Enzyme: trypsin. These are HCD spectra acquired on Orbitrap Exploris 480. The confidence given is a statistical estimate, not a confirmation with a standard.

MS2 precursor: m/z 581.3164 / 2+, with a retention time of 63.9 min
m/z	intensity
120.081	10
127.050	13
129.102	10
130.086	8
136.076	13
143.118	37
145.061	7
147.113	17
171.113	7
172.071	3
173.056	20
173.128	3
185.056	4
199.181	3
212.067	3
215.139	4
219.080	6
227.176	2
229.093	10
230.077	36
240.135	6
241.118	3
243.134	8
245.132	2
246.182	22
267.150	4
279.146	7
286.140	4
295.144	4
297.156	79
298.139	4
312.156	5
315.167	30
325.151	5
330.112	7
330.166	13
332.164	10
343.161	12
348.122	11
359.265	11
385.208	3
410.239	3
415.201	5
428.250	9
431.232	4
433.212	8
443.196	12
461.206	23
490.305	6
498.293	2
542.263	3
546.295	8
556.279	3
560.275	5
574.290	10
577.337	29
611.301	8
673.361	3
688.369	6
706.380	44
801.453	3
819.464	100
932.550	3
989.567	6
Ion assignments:
147.11 → y1 +K
246.18 → y2 +V
359.27 → y3 +I
490.31 → y4 +M
577.34 → y5 +S
706.38 → y6 +E
819.46 → y7 +L
410.24 → y7++
932.55 → y8 +I
989.57 → y9 +G
173.06 → b2 +GD
230.08 → b3 +G
343.16 → b4 +I
129.10 → y1-H2O
130.09 → y1-NH3
688.37 → y6-H2O
801.45 → y7-H2O
212.07 → b3-H2O
325.15 → b4-H2O
145.06 → a2
315.17 → a4
143.12 → int GI-CO
171.11 → int GI
199.18 → int IL-CO
215.14 → int LE-CO
219.08 → int SM
227.18 → int IL
243.13 → int LE
245.13 → int MI
286.14 → int DGI
312.16 → int LES-H2O
330.11 → int ESM-H2O
330.17 → int LES
332.16 → int SMI
348.12 → int ESM
431.23 → int SMIV
461.21 → int LESM
Proposed peptide: GDGILESMIVK
How sure: 0.90
Chemical formula: C50H88N12O17S
Calculated monoisotopic mass: 1160.6111 Da
Explained intensity: 69%
Bond coverage: 9 of 10
Neutral mass: 1160.618 Da
Residues whose order the peaks leave open: G1-D2